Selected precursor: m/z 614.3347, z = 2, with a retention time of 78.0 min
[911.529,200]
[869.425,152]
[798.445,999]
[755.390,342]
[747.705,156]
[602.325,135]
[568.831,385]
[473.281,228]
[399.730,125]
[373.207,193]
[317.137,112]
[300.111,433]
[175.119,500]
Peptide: C(cam)RIPVENAIR (0.70) / C(cam)RIPVENALR (0.30)
The sequence fits with Ile and with Leu.
Neutral mass: 1226.655 Da
Annotation for the leading candidate:
175.119 y(1)
300.111 b(2)-NH3
317.137 b(2)
399.730 y(7)++
473.281 y(4)
602.325 y(5)
755.390 b(6)
798.445 y(7)
869.425 b(7)
911.529 y(8)

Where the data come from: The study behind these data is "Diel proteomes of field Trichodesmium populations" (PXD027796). Sample details: organism: Trichodesmium; material: colonies of mixed morphology; setting: open ocean surface, subtropical Atlantic; extract: SDS protein extract, tryptic digest. enzyme=trypsin. The experiment used Q Exactive HF as its mass spectrometer.